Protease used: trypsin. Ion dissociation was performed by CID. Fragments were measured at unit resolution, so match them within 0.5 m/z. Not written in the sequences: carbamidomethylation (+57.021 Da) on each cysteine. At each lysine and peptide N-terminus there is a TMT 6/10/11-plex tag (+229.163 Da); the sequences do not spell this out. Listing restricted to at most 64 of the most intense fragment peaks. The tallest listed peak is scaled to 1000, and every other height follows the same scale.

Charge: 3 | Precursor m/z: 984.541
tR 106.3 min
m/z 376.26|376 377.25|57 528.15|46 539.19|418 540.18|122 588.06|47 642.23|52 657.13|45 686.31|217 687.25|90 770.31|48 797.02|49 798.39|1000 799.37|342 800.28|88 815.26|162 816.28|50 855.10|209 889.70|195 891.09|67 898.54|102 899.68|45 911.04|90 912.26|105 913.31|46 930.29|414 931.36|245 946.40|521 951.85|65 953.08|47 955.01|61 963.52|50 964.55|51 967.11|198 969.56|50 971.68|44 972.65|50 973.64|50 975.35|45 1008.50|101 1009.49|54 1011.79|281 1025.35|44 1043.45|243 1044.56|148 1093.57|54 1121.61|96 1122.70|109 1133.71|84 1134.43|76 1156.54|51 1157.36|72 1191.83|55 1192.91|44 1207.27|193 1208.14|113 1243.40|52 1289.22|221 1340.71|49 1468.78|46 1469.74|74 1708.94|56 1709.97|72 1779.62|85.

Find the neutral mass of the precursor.
2950.601 Da, i.e. (m/z − 1.00728) × 3.

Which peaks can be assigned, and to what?
y_1 at 376.26; y_2 at 539.19; y_3 at 686.31; y_4 at 815.26; y_5 at 930.29; y_6 at 1043.45; y_7 at 1156.54; y_14 2+ at 972.65; b_3 at 528.15; b_4 at 642.23; b_8 at 1008.50; b_9 at 1121.61; b_14 at 1708.94; b_14 2+ at 855.10; b_15 2+ at 898.54; b_16 2+ at 955.01; b_17 2+ at 1011.79; b_19 2+ at 1133.71; b_20 2+ at 1207.27; y_14-H2O 2+ at 963.52; b_16-H2O 2+ at 946.40; a_9 at 1093.57; b_6 or b_13 2+ at 798.39; y_1 isotope at 377.25; y_2 isotope at 540.18; y_3 isotope at 687.25; y_4 isotope at 816.28; y_5 isotope at 931.36; b_8 isotope at 1009.49; y_6 isotope at 1044.56; b_14 isotope at 1709.97

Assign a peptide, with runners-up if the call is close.
QGLNGVPILSEEELSLLDEFYK (almost certain, 99%)